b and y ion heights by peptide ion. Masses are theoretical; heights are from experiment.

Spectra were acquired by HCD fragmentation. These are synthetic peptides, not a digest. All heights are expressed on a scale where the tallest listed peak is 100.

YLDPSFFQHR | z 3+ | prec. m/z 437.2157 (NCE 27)
175.12 11 y1+
277.15 10 b2+
294.16 2 y4++
312.18 10 y2+
367.69 6 y5++
392.18 6 b3+
411.21 12 y6++
440.24 14 y3+
459.73 100 y7++
517.25 32 y8++
573.79 5 y9++
576.27 1 b5+
587.30 29 y4+
723.33 1 b6+
734.37 21 y5+
821.41 22 y6+
918.46 7 y7+

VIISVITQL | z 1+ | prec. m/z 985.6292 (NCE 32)
213.16 100 b2+
326.24 42 b3+
361.21 18 y3+
413.28 86 b4+
512.34 39 b5+

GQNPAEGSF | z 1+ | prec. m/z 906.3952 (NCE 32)
166.09 6 y1+
186.09 32 b2+
253.12 10 y2+
300.13 27 b3+
310.14 4 y3+
397.18 10 b4+
439.18 11 y4+
468.22 8 b5+
510.22 6 y5+
597.26 16 b6+
607.27 100 y6+
654.28 7 b7+
721.32 6 y7+
741.32 6 b8+

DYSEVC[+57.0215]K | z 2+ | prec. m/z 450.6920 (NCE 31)
147.11 11 y1+
279.10 12 b2+
307.14 74 y2+
366.13 2 b3+
406.21 34 y3+
535.25 15 y4+
622.29 100 y5+
785.35 1 y6+

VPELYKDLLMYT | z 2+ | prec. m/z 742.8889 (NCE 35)
120.07 27 y1+
197.13 42 b2+
283.13 100 y2+
326.17 46 b3+
414.17 3 y3+
423.22 4 b7++
439.26 27 b4+
442.23 2 y7++
479.77 5 b8++
523.77 1 y8++
602.32 21 b5+
640.34 1 y5+
683.36 2 b11++
730.41 8 b6+
845.44 18 b7+
883.46 5 y7+
958.52 22 b8+
1046.52 2 y8+
1071.61 20 b9+
1159.61 2 y9+
1202.65 6 b10+
1385.70 1 y11+

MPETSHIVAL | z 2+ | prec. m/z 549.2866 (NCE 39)
132.10 42 y1+
203.14 45 y2+
229.10 9 b2+
302.21 3 y3+
342.14 45 b6++
358.14 12 b3+
398.69 11 b7++
448.22 2 b8++
459.19 5 b4+
483.77 3 y9++
546.22 11 b5+
683.28 100 b6+
740.43 2 y7+
796.37 17 b7+
869.47 2 y8+
895.43 3 b8+
966.53 5 y9+

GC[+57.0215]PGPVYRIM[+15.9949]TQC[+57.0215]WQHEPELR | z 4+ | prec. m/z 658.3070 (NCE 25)
175.12 1 y1+
218.06 21 b2+
288.20 4 y2+
372.13 1 b4+
390.70 1 y6++
514.30 4 y4+
633.97 1 y14+++
643.34 2 y5+
721.35 1 y16+++
753.70 10 y17+++
772.71 10 y18+++
780.40 2 y6+
805.06 100 y19+++
858.40 1 y20+++
950.45 2 y14++
1031.98 1 y15++
1158.55 1 y18++

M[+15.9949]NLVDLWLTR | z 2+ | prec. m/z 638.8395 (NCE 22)
175.12 6 y1+
262.09 48 b2+
276.17 17 y2+
375.17 73 b3+
389.25 28 y3+
474.24 32 b4+
575.33 29 y4+
589.27 12 b5+
688.41 20 y5+
702.35 8 b6+
803.44 88 y6+
888.43 8 b7+
902.51 100 y7+
1001.51 9 b8+
1015.59 33 y8+
1129.64 8 y9+

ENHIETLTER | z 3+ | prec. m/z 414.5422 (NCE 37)
175.12 62 y1+
244.09 1 b2+
304.16 24 y2+
381.15 39 b3+
405.21 100 y3+
494.24 8 b4+
518.29 21 y4+
619.34 10 y5+
623.28 6 b5+
724.33 1 b6+
748.38 3 y6+
861.47 2 y7+

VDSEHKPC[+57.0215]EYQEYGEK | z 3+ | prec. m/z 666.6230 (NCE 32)
147.11 28 y1+
215.10 45 b2+
276.16 7 y2+
302.13 8 b3+
333.18 29 y3+
397.20 1 b7++
431.18 2 b4+
458.71 3 y7++
477.21 1 b8++
496.24 38 y4+
523.23 13 y8++
541.73 5 b9++
568.24 9 b5+
603.24 2 y9++
623.26 6 b10++
625.28 28 y5+
651.77 22 y10++
687.29 7 b11++
696.33 11 b6+
715.82 32 y11++
751.81 8 b12++
753.34 21 y6+
784.35 40 y12++
833.35 2 b13++
848.87 8 y13++
861.86 3 b14++
892.38 47 y14++
916.40 24 y7+
926.38 4 b15++
949.90 66 y15++
1045.45 10 y8+
1082.46 2 b9+
1205.48 8 y9+
1245.52 2 b10+
1302.53 100 y10+
1430.63 10 y11+

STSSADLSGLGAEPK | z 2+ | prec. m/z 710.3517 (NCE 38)
147.11 22 y1+
189.09 32 b2+
244.17 100 y2+
373.21 5 y3+
444.25 9 y4+
501.27 27 y5+
671.37 24 y7+
758.40 35 y8+
871.49 15 y9+
986.52 16 y10+
1057.55 10 y11+
1144.58 7 y12+
1231.62 7 y13+

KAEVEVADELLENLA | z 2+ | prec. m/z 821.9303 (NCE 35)
200.14 46 b2+
203.14 25 y2+
317.18 7 y3+
329.18 13 b3+
421.72 4 b8++
428.25 17 b4+
446.22 4 y4+
486.24 21 b9++
542.78 19 b10++
557.29 22 b5+
559.31 1 y5+
599.32 10 b11++
656.36 35 b6+
663.84 2 b12++
720.86 2 b13++
727.40 22 b7+
777.41 17 b14++
842.43 26 b8+
971.47 83 b9+
1084.55 100 b10+
1197.64 28 b11+
1326.68 11 b12+
1440.72 5 b13+

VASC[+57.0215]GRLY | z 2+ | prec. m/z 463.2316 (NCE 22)
171.11 39 b2+
182.08 7 y1+
258.14 5 b3+
295.17 1 y2+
316.15 1 b6++
334.66 2 y5++
372.69 2 b7++
378.18 36 y6++
413.70 9 y7++
418.18 1 b4+
451.27 1 y3+
508.29 15 y4+
631.30 2 b6+
668.32 16 y5+
744.38 4 b7+
755.35 100 y6+
826.39 31 y7+

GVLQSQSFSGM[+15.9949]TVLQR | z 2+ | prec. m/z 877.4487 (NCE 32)
157.10 32 b2+
175.12 38 y1+
270.18 52 b3+
303.18 41 y2+
398.24 12 b4+
416.26 79 y3+
485.27 15 b5+
515.33 20 y4+
613.33 5 b6+
616.38 29 y5+
678.83 2 y12++
700.36 4 b7+
742.86 2 y13++
763.41 11 y6+
799.40 2 y14++
820.43 52 y7+
907.47 85 y8+
934.46 2 b9+
1054.54 57 y9+
1141.57 100 y10+
1239.57 2 b12+
1269.63 37 y11+
1338.64 9 b13+
1356.66 85 y12+
1484.72 16 y13+
1597.80 2 y14+